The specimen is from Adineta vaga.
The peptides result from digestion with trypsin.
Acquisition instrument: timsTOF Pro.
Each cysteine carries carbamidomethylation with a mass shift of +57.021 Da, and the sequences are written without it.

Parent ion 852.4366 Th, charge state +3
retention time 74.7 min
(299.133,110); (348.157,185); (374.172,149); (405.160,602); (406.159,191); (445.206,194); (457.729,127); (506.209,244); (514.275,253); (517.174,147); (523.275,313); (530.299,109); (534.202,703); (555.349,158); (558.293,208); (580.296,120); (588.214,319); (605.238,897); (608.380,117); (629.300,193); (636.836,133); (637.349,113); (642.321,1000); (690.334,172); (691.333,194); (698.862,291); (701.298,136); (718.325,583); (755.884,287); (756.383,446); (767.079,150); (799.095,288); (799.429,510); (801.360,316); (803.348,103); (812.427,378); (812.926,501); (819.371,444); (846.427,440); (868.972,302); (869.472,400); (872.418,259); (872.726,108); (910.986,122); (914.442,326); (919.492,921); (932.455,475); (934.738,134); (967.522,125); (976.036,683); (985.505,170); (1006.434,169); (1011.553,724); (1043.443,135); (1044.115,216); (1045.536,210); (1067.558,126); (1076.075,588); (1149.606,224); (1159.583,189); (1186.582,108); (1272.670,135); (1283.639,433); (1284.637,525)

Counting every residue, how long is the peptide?
Length: 22 residues.

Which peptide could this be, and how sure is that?
CPFEAITIINLPSNLDKDTTHR (secure)

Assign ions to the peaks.
y(4) (514.275); y(5) (629.300); y(7) (872.418); y(8) (985.505); y(10) (1186.582); y(11) (1283.639); y(11)++ (642.321); y(12)++ (698.862); y(13)++ (755.884); y(14)++ (812.427); y(15)++ (868.972); y(16)++ (919.492); y(17)++ (976.036); y(18)++ (1011.553); y(19)++ (1076.075); y(20)++ (1149.606); y(21)+++ (799.095); b(3) (405.160); b(4) (534.202); b(5) (605.238); b(6) (718.325); b(7) (819.371); b(8) (932.455); b(9) (1045.536); b(10) (1159.583); b(11) (1272.670); y(16)-NH3++ (910.986); y(17)-NH3++ (967.522); y(19)-NH3++ (1067.558); b(7)-H2O (801.360); b(8)-H2O (914.442); a(4) (506.209); prec-H2O+++ (846.427); PSN internal (299.133); FEA internal (348.157); PFE internal (374.172); PFEA internal (445.206); PFEAI internal (558.293); y(13)++ iso1 (756.383); y(21)+++ iso1 (799.429); y(14)++ iso1 (812.926); y(15)++ iso1 (869.472); y(11) iso1 (1284.637)